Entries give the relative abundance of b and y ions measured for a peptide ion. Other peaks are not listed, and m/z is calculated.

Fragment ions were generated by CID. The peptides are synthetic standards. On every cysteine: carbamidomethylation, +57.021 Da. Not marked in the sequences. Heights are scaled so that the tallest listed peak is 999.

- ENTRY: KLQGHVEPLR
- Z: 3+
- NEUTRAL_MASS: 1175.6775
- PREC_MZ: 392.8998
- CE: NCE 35
175.119  201 <y1>,
193.132  63 <y3²⁺>,
214.137  21 <b4²⁺>,
242.186  52 <b2>,
282.666  173 <b5²⁺>,
288.203  75 <y2>,
307.187  168 <y5²⁺>,
332.200  139 <b6²⁺>,
370.245  71 <b3>,
385.256  999 <y3>,
404.227  152 <y7²⁺>,
427.266  45 <b4>,
445.248  226 <b8²⁺>,
468.257  266 <y8²⁺>,
501.790  63 <b9²⁺>,
514.298  483 <y4>,
524.799  934 <y9²⁺>,
564.325  365 <b5>,
613.367  198 <y5>,
663.394  18 <b6>,
750.426  14 <y6>,
792.436  8 <b7>,
807.447  39 <y7>
//

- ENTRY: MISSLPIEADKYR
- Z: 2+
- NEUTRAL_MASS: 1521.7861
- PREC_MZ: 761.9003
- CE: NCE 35
245.132  23 <b2>,
332.164  13 <b3>,
338.182  15 <y2>,
391.196  8 <y6²⁺>,
419.196  37 <b4>,
447.738  4 <y7²⁺>,
466.277  68 <y3>,
496.264  110 <y8²⁺>,
532.280  30 <b5>,
552.806  29 <y9²⁺>,
581.304  20 <y4>,
593.313  5 <b11²⁺>,
596.322  22 <y10²⁺>,
629.333  6 <b6>,
639.838  212 <y11²⁺>,
652.341  45 <y5>,
674.844  2 <b12²⁺>,
696.380  34 <y12²⁺>,
742.417  4 <b7>,
781.384  49 <y6>,
871.459  4 <b8>,
894.468  24 <y7>,
942.496  3 <b9>,
991.521  999 <y8>,
1057.523  16 <b10>,
1104.605  43 <y9>,
1185.618  3 <b11>,
1191.637  24 <y10>,
1278.669  92 <y11>,
1348.682  8 <b12>,
1391.753  2 <y12>
//

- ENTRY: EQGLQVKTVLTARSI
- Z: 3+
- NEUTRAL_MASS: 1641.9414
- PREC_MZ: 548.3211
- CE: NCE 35
219.134  18 <y2>,
258.108  21 <b2>,
274.164  57 <y5²⁺>,
315.130  8 <b3>,
330.706  212 <y6²⁺>,
375.235  81 <y3>,
380.240  22 <y7²⁺>,
392.222  24 <b7²⁺>,
428.214  20 <b4>,
430.764  15 <y8²⁺>,
446.272  389 <y4>,
492.280  199 <b9²⁺>,
494.811  111 <y9²⁺>,
548.822  3 <b10²⁺>,
556.273  11 <b5>,
608.375  209 <y11²⁺>,
634.864  12 <b12²⁺>,
655.341  54 <b6>,
660.404  999 <y6>,
664.917  19 <y12²⁺>,
693.427  390 <y13²⁺>,
712.915  48 <b13²⁺>,
756.431  57 <b14²⁺>,
757.457  21 <y14²⁺>,
759.472  56 <y7>,
783.436  14 <b7>,
860.520  38 <y8>,
884.484  16 <b8>,
983.552  14 <b9>,
1096.636  4 <b10>
//

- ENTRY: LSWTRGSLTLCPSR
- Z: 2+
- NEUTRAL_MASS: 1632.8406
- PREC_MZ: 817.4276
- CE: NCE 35
262.151  25 <y2>,
359.204  216 <y3>,
387.203  15 <b3>,
423.729  31 <y7²⁺>,
451.248  14 <b8²⁺>,
467.245  21 <y8²⁺>,
488.250  45 <b4>,
495.755  24 <y9²⁺>,
519.234  260 <y4>,
558.314  32 <b10²⁺>,
573.806  63 <y10²⁺>,
624.330  126 <y11²⁺>,
632.318  239 <y5>,
638.329  25 <b11²⁺>,
644.352  262 <b5>,
701.373  64 <b6>,
717.370  208 <y12²⁺>,
730.372  36 <b13²⁺>,
733.366  325 <y6>,
760.886  105 <y13²⁺>,
788.405  150 <b7>,
846.450  226 <y7>,
901.489  130 <b8>,
933.482  189 <y8>,
990.504  999 <y9>,
1002.537  97 <b9>,
1115.621  308 <b10>,
1146.605  17 <y10>,
1247.652  143 <y11>,
1275.651  463 <b11>,
1372.704  15 <b12>,
1433.732  23 <y12>,
1459.736  163 <b13>
//

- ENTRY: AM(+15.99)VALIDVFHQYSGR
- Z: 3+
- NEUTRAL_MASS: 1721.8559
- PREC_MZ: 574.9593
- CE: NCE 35
175.119  3 <y1>,
219.080  110 <b2>,
232.140  2 <y2>,
241.622  3 <y4²⁺>,
318.148  93 <b3>,
319.172  23 <y3>,
374.180  16 <y6²⁺>,
389.185  57 <b4>,
447.714  59 <y7²⁺>,
482.236  11 <y4>,
497.249  62 <y8²⁺>,
502.269  60 <b5>,
554.762  102 <y9²⁺>,
557.292  117 <b10²⁺>,
610.294  18 <y5>,
611.304  200 <y10²⁺>,
615.353  18 <b6>,
621.321  4 <b11²⁺>,
667.846  257 <y11²⁺>,
702.853  4 <b12²⁺>,
703.365  617 <y12²⁺>,
730.380  11 <b7>,
746.369  4 <b13²⁺>,
747.353  13 <y6>,
752.899  999 <y13²⁺>,
774.879  7 <b14²⁺>,
826.417  6 <y14²⁺>,
829.449  5 <b8>,
894.422  8 <y7>,
976.517  2 <b9>,
993.490  2 <y8>,
1108.517  3 <y9>,
1113.576  1 <b10>,
1221.601  1 <y10>
//

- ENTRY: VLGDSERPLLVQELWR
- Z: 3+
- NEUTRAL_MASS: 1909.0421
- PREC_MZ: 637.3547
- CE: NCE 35
181.103  1 <y2²⁺>,
213.160  429 <b2>,
237.645  4 <y3²⁺>,
270.181  41 <b3>,
302.166  2 <y4²⁺>,
361.198  212 <y2>,
366.195  60 <y5²⁺>,
379.196  14 <b7²⁺>,
385.208  137 <b4>,
415.730  135 <y6²⁺>,
427.722  11 <b8²⁺>,
472.240  77 <b5>,
472.272  77 <y7²⁺>,
474.282  225 <y3>,
484.264  215 <b9²⁺>,
540.806  375 <b10²⁺>,
577.340  162 <y9²⁺>,
590.340  625 <b11²⁺>,
601.283  63 <b6>,
603.325  345 <y4>,
654.370  273 <b12²⁺>,
655.391  214 <y10²⁺>,
718.891  349 <b13²⁺>,
719.912  260 <y11²⁺>,
731.383  674 <y5>,
757.384  93 <b7>,
763.428  506 <y12²⁺>,
775.433  352 <b14²⁺>,
820.941  523 <y13²⁺>,
830.452  273 <y6>,
854.437  29 <b8>,
868.473  197 <b15²⁺>,
905.994  999 <y15²⁺>,
943.536  71 <y7>,
967.521  111 <b9>,
1056.620  13 <y8>,
1080.605  162 <b10>,
1153.673  20 <y9>,
1179.673  81 <b11>,
1307.732  4 <b12>,
1436.774  2 <b13>,
1525.849  1 <y12>,
1549.858  1 <b14>
//

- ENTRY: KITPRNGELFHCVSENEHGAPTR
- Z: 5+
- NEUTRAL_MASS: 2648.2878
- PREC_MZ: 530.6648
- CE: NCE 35
172.121  4 <b3²⁺>,
175.119  120 <y1>,
187.113  30 <y3²⁺>,
199.467  31 <b5³⁺>,
213.450  28 <y6³⁺>,
237.482  19 <b6³⁺>,
242.186  51 <b2>,
251.143  7 <y5²⁺>,
276.167  23 <y2>,
298.698  29 <b5²⁺>,
319.672  345 <y6²⁺>,
337.198  38 <b9³⁺>,
337.493  38 <y9³⁺>,
343.234  56 <b3>,
366.504  50 <y10³⁺>,
373.219  335 <y3>,
384.193  110 <y7²⁺>,
384.230  110 <b7²⁺>,
386.221  29 <b10³⁺>,
399.527  41 <y11³⁺>,
431.907  410 <b11³⁺>,
440.287  131 <b4>,
441.215  187 <y8²⁺>,
444.257  201 <y4>,
452.870  391 <y12³⁺>,
485.250  464 <b12³⁺>,
498.557  564 <y13³⁺>,
501.278  999 <y5>,
505.293  201 <b9²⁺>,
505.736  294 <y9²⁺>,
547.579  153 <y14³⁺>,
549.252  795 <y10²⁺>,
578.827  380 <b10²⁺>,
585.274  261 <y15³⁺>,
590.298  148 <b15³⁺>,
596.388  76 <b5>,
598.786  778 <y11²⁺>,
628.288  248 <y16³⁺>,
628.312  248 <b16³⁺>,
638.337  485 <y6>,
647.295  286 <y17³⁺>,
647.357  286 <b11²⁺>,
671.327  324 <b17³⁺>,
678.802  631 <y12²⁺>,
685.310  148 <y18³⁺>,
710.431  100 <b6>,
717.013  85 <b18³⁺>,
727.372  47 <b12²⁺>,
737.343  43 <y19³⁺>,
747.331  207 <y13²⁺>,
759.699  93 <b20³⁺>,
767.379  56 <y7>,
767.452  56 <b7>,
769.694  93 <y20³⁺>,
776.906  33 <b13²⁺>,
803.377  50 <y21³⁺>,
820.422  53 <b14²⁺>,
820.865  53 <y14²⁺>,
825.733  70 <b22³⁺>,
877.407  75 <y15²⁺>,
881.422  58 <y8>,
896.495  11 <b8>,
941.929  27 <y16²⁺>,
941.965  27 <b16²⁺>,
970.439  4 <y17²⁺>,
1006.486  4 <b17²⁺>,
1009.579  8 <b9>,
1010.465  17 <y9>,
1027.461  2 <y18²⁺>,
1097.497  31 <y10>,
1103.526  1 <b19²⁺>,
1105.511  1 <y19²⁺>,
1139.045  3 <b20²⁺>,
1156.647  6 <b10>,
1196.565  7 <y11>,
1204.562  1 <y21²⁺>,
1293.706  1 <b11>,
1453.737  1 <b12>
//

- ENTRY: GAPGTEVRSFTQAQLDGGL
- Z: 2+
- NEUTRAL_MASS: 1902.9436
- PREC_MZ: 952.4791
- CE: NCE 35
283.140  1 <b4>,
361.172  11 <y4>,
384.188  3 <b5>,
428.220  11 <b9²⁺>,
474.256  58 <y5>,
501.754  1 <b10²⁺>,
513.230  10 <b6>,
552.278  4 <b11²⁺>,
602.314  45 <y6>,
612.299  13 <b7>,
616.307  3 <b12²⁺>,
651.826  50 <b13²⁺>,
673.352  89 <y7>,
696.367  3 <y13²⁺>,
715.855  45 <b14²⁺>,
760.889  2 <y14²⁺>,
768.400  65 <b8>,
772.397  106 <b15²⁺>,
801.410  42 <y8>,
811.413  10 <y15²⁺>,
829.910  150 <b16²⁺>,
855.432  28 <b9>,
858.421  54 <b17²⁺>,
886.932  119 <b18²⁺>,
888.450  999 <y17²⁺>,
902.458  66 <y9>,
923.968  5 <y18²⁺>,
1002.500  112 <b10>,
1049.526  13 <y10>,
1103.548  109 <b11>,
1136.558  31 <y11>,
1231.607  198 <b12>,
1292.659  53 <y12>,
1302.644  177 <b13>,
1391.728  42 <y13>,
1430.702  147 <b14>,
1520.770  16 <y14>,
1543.786  32 <b15>,
1621.818  4 <y15>,
1658.813  2 <b16>,
1678.839  7 <y16>,
1715.835  1 <b17>,
1772.856  1 <b18>,
1775.892  2 <y17>
//

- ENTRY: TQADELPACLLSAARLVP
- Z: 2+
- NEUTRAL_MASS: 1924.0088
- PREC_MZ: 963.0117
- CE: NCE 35
301.151  28 <b3>,
328.223  10 <y3>,
416.178  95 <b4>,
470.303  14 <y9²⁺>,
484.324  95 <y4>,
545.220  130 <b5>,
550.318  7 <y10²⁺>,
555.361  169 <y5>,
585.837  12 <y11²⁺>,
626.398  105 <y6>,
634.363  14 <y12²⁺>,
658.304  386 <b6>,
690.905  1 <y13²⁺>,
713.430  232 <y7>,
755.427  103 <y14²⁺>,
799.404  350 <b15²⁺>,
812.940  122 <y15²⁺>,
826.394  304 <b8>,
826.515  304 <y8>,
848.459  134 <y16²⁺>,
855.946  999 <b16²⁺>,
912.488  42 <y17²⁺>,
939.599  64 <y9>,
986.425  28 <b9>,
1099.509  117 <b10>,
1099.629  117 <y10>,
1170.666  47 <y11>,
1212.593  170 <b11>,
1267.719  864 <y12>,
1299.625  75 <b12>,
1370.662  63 <b13>,
1380.803  102 <y13>,
1441.699  106 <b14>,
1509.846  61 <y14>,
1597.800  25 <b15>,
1624.873  34 <y15>,
1695.910  26 <y16>,
1710.884  45 <b16>,
1809.953  17 <b17>
//

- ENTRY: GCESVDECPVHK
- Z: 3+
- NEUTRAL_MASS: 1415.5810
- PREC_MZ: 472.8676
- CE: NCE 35
147.113  7 <y1>,
192.124  1 <y3²⁺>,
218.059  208 <b2>,
240.650  3 <y4²⁺>,
284.172  11 <y2>,
320.665  29 <y5²⁺>,
347.102  58 <b3>,
383.240  1 <y3>,
385.187  47 <y6²⁺>,
434.134  19 <b4>,
442.700  74 <y7²⁺>,
480.293  34 <y4>,
492.234  75 <y8²⁺>,
533.202  12 <b5>,
535.750  352 <y9²⁺>,
600.272  999 <y10²⁺>,
635.745  14 <b11²⁺>,
640.324  19 <y5>,
648.229  16 <b6>,
680.287  5 <y11²⁺>,
769.366  24 <y6>,
777.272  7 <b7>,
884.393  21 <y7>,
937.303  1 <b8>,
983.461  3 <y8>,
1034.355  1 <b9>,
1070.494  1 <y9>
//

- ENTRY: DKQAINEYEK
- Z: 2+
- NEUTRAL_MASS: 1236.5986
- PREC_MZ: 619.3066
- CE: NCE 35
244.129  160 <b2>,
276.155  30 <y2>,
341.656  5 <y5²⁺>,
372.188  201 <b3>,
398.198  4 <y6²⁺>,
439.219  131 <y3>,
443.225  92 <b4>,
497.746  39 <y8²⁺>,
546.254  5 <b9²⁺>,
556.309  157 <b5>,
561.793  761 <y9²⁺>,
568.261  84 <y4>,
670.352  39 <b6>,
682.304  414 <y5>,
795.388  316 <y6>,
799.394  73 <b7>,
866.425  999 <y7>,
962.458  68 <b8>,
994.484  735 <y8>,
1091.500  148 <b9>
//